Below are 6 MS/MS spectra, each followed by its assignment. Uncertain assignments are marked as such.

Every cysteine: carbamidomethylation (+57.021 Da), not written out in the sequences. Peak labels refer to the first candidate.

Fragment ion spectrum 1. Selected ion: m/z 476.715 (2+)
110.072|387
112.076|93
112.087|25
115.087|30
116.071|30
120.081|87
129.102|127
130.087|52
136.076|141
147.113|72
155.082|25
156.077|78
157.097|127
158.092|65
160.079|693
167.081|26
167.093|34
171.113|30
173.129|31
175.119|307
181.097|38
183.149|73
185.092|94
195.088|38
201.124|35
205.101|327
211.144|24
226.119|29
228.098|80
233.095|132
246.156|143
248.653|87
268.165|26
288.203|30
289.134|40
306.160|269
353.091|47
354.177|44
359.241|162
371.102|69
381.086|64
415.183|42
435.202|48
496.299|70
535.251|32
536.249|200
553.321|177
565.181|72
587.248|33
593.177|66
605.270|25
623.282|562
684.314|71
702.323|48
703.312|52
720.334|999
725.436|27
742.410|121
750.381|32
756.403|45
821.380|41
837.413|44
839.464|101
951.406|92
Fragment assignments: {"175.119": "y1 +R", "306.160": "y2 +M", "435.202": "y3 +E", "536.249": "y4 +T", "623.282": "y5 +S", "720.334": "y6 +P", "821.380": "y7 +T", "233.095": "b2 +MT", "158.092": "y1-17", "289.134": "y2-17", "605.270": "y5-18", "702.323": "y6-18", "703.312": "y6-17", "205.101": "a2", "157.097": "internal PS-28", "167.081": "internal PS-18", "185.092": "internal PS", "415.183": "internal PSTE", "112.087": "Imm-R-17"}
First choice: MTPSTEMR
Assignment confidence: near certain
Intensity explained: 47%

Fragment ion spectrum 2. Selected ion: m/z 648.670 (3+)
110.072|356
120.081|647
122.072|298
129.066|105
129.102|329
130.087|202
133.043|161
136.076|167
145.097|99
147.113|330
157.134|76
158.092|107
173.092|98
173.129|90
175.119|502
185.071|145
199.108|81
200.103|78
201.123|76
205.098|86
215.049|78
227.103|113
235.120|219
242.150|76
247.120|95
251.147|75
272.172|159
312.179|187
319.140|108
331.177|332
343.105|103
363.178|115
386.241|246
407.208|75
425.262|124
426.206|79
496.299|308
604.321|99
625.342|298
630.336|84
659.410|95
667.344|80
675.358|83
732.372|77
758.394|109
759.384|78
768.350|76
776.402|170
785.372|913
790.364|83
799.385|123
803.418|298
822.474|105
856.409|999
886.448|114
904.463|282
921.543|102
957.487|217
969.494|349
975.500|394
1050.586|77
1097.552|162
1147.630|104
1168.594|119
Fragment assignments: {"175.119": "y1 +R", "312.179": "y2 +H", "425.262": "y3 +L", "496.299": "y4 +A", "625.342": "y5 +E", "785.372": "y6 +C", "856.409": "y7 +A", "969.494": "y8 +L", "1097.552": "y10 +GA", "1168.594": "y11 +A", "886.448": "y16(2+)", "173.092": "b2 +AT", "407.208": "b4 +PH", "776.402": "b7 +QLQ", "904.463": "b9 +AG", "975.500": "b10 +A", "158.092": "y1-17", "768.350": "y6-17", "630.336": "b6-18", "758.394": "b7-18", "759.384": "b7-17", "957.487": "b10-18", "145.097": "a2", "242.150": "a3", "129.066": "internal AG", "199.108": "internal TP", "200.103": "internal QA", "235.120": "internal PH", "363.178": "internal PHQ", "604.321": "internal PHQLQ", "675.358": "internal PHQLQA", "110.072": "Imm-H", "133.043": "Imm-C(cam)"}
First choice: ATPHQLQAGALACEALHR
Assignment confidence: near certain
Intensity explained: 59%

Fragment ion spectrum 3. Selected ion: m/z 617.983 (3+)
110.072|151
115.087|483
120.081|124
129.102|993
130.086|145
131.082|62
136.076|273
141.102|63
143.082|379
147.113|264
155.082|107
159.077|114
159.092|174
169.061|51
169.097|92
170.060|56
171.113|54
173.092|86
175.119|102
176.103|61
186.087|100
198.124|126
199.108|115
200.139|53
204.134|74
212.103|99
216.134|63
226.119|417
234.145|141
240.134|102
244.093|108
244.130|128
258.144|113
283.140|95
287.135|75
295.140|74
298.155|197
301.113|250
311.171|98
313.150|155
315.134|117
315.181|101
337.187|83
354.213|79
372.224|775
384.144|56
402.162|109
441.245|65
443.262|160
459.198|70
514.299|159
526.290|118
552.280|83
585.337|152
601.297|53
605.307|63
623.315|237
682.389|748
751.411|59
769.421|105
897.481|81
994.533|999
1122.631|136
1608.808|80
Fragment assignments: {"147.113": "y1 +K", "372.224": "y3 +PQ", "443.262": "y4 +A", "514.299": "y5 +A", "585.337": "y6 +A", "682.389": "y7 +P", "769.421": "y8 +S", "897.481": "y10 +GA", "994.533": "y11 +P", "1122.631": "y12 +K", "1608.808": "y16", "143.082": "b2 +AA", "244.130": "b3 +T", "129.102": "y1-18", "130.086": "y1-17", "258.144": "y2-17", "354.213": "y3-18", "751.411": "y8-18", "226.119": "b3-18", "283.140": "b4-18", "115.087": "a2", "216.134": "a3", "131.082": "internal TG-28", "141.102": "internal PA-28", "155.082": "internal PG", "159.077": "internal TG", "169.097": "internal PA", "173.092": "internal AT", "186.087": "internal GQ", "240.134": "internal PAA", "244.093": "internal QD", "287.135": "internal TGQ", "301.113": "internal GQD", "311.171": "internal PAAA", "313.150": "internal PGAS", "315.181": "internal WK", "402.162": "internal TGQD", "159.092": "Imm-W"}
First choice: AATGQDWKPGASPAAAPQK
Assignment confidence: near certain
Intensity explained: 76%

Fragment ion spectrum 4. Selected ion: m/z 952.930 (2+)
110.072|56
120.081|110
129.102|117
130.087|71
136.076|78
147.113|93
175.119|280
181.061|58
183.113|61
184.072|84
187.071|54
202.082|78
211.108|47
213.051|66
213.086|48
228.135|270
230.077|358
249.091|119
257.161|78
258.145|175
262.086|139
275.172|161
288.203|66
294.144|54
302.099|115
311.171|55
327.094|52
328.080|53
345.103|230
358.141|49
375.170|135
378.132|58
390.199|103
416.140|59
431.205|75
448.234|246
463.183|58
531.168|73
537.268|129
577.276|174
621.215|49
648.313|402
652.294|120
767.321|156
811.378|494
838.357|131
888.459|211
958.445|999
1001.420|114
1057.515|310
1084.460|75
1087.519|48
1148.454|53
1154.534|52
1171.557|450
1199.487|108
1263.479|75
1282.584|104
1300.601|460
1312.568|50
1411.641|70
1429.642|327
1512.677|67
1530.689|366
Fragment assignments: {"175.119": "y1 +R", "288.203": "y2 +L", "448.234": "y3 +C", "577.276": "y4 +E", "648.313": "y5 +A", "811.378": "y6 +Y", "958.445": "y7 +F", "1057.515": "y8 +V", "1171.557": "y9 +N", "1300.601": "y10 +E", "1429.642": "y11 +E", "1530.689": "y12 +T", "228.135": "b2 +LN", "375.170": "b3 +M(ox)", "431.205": "y3-17", "1154.534": "y9-17", "1282.584": "y10-18", "1411.641": "y11-18", "1512.677": "y12-18", "211.108": "b2-17", "311.171": "b3-64", "358.141": "b3-17", "249.091": "internal M(ox)T", "262.086": "internal NM(ox)", "378.132": "internal M(ox)TE", "120.081": "Imm-F", "136.076": "Imm-Y"}
First choice: LNM(ox)TEENVFYAECLR
Assignment confidence: near certain
Intensity explained: 62%

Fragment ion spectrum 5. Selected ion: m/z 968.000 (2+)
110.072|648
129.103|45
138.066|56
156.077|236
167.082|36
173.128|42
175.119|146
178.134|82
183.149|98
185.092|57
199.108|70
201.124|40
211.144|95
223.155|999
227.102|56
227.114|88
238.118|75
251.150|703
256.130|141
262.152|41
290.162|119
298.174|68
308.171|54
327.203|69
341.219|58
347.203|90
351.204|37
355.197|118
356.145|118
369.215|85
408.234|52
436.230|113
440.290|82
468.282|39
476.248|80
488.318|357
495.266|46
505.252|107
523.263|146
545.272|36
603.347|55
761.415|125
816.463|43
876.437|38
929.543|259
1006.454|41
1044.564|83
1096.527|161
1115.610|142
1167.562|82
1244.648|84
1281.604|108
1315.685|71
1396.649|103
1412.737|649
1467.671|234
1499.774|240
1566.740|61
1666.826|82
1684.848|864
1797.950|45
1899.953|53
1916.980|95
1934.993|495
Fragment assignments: {"175.119": "y1 +R", "347.203": "y3 +TA", "476.248": "y4 +E", "816.463": "y7 +NLL", "929.543": "y8 +L", "1044.564": "y9 +D", "1115.610": "y10 +A", "1244.648": "y11 +E", "1315.685": "y12 +A", "1412.737": "y13 +P", "1499.774": "y14 +S", "1684.848": "y16 +GQ", "1797.950": "y17 +I", "251.150": "b2 +HI", "308.171": "b3 +G", "436.230": "b4 +Q", "523.263": "b5 +S", "1006.454": "b10", "1666.826": "y16-18", "290.162": "b3-18", "505.252": "b5-18", "223.155": "a2", "408.234": "a4", "495.266": "a5", "1934.993": "precursor", "167.082": "internal SP-18", "185.092": "internal SP", "238.118": "internal SPA-18", "256.130": "internal SPA", "341.219": "internal LNL", "110.072": "Imm-H"}
First choice: HIGQSPAEADLNLLETAR
Assignment confidence: toss-up
Also possible: HLGQSPAEADLNLLETAR (toss-up)

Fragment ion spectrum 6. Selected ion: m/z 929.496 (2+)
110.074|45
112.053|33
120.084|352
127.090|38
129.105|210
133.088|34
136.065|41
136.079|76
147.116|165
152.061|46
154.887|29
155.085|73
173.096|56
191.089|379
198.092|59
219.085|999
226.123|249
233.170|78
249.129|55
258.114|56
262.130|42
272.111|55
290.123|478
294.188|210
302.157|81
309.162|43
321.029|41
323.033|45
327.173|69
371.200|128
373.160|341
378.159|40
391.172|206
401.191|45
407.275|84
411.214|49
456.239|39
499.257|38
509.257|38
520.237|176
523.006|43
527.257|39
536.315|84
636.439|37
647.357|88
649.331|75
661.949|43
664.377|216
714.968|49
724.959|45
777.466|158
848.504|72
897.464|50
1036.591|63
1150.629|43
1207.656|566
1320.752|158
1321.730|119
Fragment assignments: {"1207.656": "b10", "1320.752": "b11 +I"}
First choice: YLKADVVRDFIDTFR
Assignment confidence: toss-up

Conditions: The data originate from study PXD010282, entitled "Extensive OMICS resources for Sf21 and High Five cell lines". The study's record names Spodoptera frugiperda and Trichoplusia ni. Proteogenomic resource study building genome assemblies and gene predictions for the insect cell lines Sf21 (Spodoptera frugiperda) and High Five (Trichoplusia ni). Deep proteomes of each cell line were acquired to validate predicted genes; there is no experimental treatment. The digestion used trypsin. These are deconvoluted peaks, so an ion of higher charge, the precursor included, can appear at its 1+ m/z.